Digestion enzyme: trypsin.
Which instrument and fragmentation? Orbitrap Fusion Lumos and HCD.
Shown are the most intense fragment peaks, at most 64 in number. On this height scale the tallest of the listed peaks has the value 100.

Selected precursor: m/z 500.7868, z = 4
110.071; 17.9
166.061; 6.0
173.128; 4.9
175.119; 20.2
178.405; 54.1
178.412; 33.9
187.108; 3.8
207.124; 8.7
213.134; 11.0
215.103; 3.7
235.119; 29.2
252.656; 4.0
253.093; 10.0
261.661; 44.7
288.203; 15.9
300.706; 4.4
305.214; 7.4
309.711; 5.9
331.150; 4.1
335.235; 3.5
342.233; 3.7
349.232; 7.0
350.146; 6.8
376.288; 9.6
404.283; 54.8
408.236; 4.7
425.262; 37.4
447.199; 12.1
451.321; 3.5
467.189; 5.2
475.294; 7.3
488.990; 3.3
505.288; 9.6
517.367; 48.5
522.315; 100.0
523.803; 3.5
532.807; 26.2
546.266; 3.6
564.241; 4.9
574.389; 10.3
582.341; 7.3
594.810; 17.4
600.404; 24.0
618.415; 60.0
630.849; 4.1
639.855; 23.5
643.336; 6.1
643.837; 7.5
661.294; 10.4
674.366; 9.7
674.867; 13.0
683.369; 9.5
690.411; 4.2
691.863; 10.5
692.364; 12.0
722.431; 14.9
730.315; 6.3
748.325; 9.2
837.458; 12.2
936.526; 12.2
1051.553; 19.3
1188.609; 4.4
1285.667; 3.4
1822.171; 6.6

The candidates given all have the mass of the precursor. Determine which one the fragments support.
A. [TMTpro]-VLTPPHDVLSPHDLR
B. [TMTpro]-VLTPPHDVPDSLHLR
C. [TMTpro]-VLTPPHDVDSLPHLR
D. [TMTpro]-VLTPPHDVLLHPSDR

C fits best. b and y ions with a match: 16 for A, 18 for B, 23 for C and 15 for D.

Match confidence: 0.99
Peak labels: imm H at 110.07; y1 at 175.12; internal DV-CO at 187.11; internal PH-CO at 207.12; y3(2+) at 213.13; internal DV at 215.10; internal PH at 235.12; internal HD at 253.09; y4(2+) at 261.66; y2 at 288.20; intact tag at 305.21; internal PHD at 350.15; a1 at 376.29; b1 at 404.28; y3-NH3 at 408.24; y3 at 425.26; internal PPHD at 447.20; internal HDVD at 467.19; b6(2+) at 475.29; y4-NH3 at 505.29; b2 at 517.37; y4 at 522.32; b7-H2O(2+) at 523.80; b7(2+) at 532.81; internal PPHDV at 546.27; internal PHDVD at 564.24; b8(2+) at 582.34; y10(2+) at 594.81; b3-H2O at 600.40; b3 at 618.42; b9-H2O(2+) at 630.85; b9(2+) at 639.86; y11(2+) at 643.34; y11(2+) 13C at 643.84; internal PPHDVD at 661.29; b10-H2O(2+) at 674.37; b10-H2O(2+) 13C at 674.87; b10(2+) at 683.37; y12(2+) at 691.86; y12(2+) 13C at 692.36; y6 at 722.43; y7 at 837.46; y8 at 936.53; y9 at 1051.55; y10 at 1188.61; y11 at 1285.67